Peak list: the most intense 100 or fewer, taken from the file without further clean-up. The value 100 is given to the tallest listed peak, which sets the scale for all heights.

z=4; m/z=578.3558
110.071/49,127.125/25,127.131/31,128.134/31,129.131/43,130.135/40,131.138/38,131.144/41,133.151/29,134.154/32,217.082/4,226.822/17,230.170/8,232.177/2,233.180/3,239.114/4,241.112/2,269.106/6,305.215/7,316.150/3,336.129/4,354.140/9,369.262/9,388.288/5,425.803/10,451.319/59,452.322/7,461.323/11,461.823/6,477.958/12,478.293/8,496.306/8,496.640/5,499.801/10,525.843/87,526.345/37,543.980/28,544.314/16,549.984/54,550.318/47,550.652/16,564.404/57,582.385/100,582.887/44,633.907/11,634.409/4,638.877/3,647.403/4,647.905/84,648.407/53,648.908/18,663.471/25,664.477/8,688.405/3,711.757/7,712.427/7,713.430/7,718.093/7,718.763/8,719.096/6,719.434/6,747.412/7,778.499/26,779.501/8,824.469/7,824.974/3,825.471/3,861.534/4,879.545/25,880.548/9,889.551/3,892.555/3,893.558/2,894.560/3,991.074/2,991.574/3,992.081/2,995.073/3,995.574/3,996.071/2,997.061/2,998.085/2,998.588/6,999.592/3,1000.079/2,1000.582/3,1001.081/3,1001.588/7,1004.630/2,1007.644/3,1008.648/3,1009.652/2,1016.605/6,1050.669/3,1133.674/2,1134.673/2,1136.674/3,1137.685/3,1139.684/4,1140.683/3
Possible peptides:
* [TMTpro]-K[TMTpro]IAEIMHTDVLK[TMTpro] (0.99)
Mods: a TMTpro tag on the N-terminus, a TMTpro tag on K1 and a TMTpro tag on K12 | Molecular formula: C86[13C]21H183N19[15N]6O27S | Calculated monoisotopic mass: 2309.3963 Da | Bonds covered: 11 of 11 | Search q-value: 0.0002 | From protein: Magnesium transporter MgtE (mgtE, Q6MK67) | Protein positions: 183-194 | Taxon: Bdellovibrio bacteriovorus | Measured neutral mass: 2309.394 Da | Stretches of unproven order: none
Interpreted peaks: H immonium at 110.071; reporter ion at 127.125; reporter ion at 127.131; reporter ion at 128.134; reporter ion at 129.131; reporter ion at 130.135; reporter ion at 131.138; reporter ion at 131.144; reporter ion at 133.151; reporter ion at 134.154; internal-TD at 217.082; internal-HT at 239.114; internal-MH-28 at 241.112; internal-MH at 269.106; tag ion at 305.215; internal-TDV at 316.150; internal-HTD-18 at 336.129; internal-HTD at 354.140; b1^2 at 369.262; b2^2 at 425.803; y1 at 451.319; y1 isotope at 452.322; b3^2 at 461.323; b3^2 isotope at 461.823; b7^3 at 477.958; b7^3 isotope at 478.293; y6-18^2 at 499.801; b4^2 at 525.843; b4^2 isotope at 526.345; b9^3 at 549.984; b9^3 isotope at 550.318; b9^3 2nd isotope at 550.652; y2 at 564.404; b5^2 at 582.385; b5^2 isotope at 582.887; b6^2 at 647.905; b6^2 isotope at 648.407; b6^2 2nd isotope at 648.908; y3 at 663.471; y3 isotope at 664.477; y4 at 778.499; y4 isotope at 779.501; b9^2 at 824.469; b9^2 isotope at 824.974; b9^2 2nd isotope at 825.471; y5-18 at 861.534; y5 at 879.545; y5 isotope at 880.548; y6-18 at 998.588; y6-18 isotope at 999.592; y6 at 1016.605

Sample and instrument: Species: Bdellovibrio bacteriovorus HD100. Conditions of this sample: strain: HD100 and K-12 MG1655; material: cell pellet; genotype: wild type; medium: Ca/HEPES buffer. The digesting enzyme was trypsin. Instrument for these spectra: Orbitrap Fusion Lumos.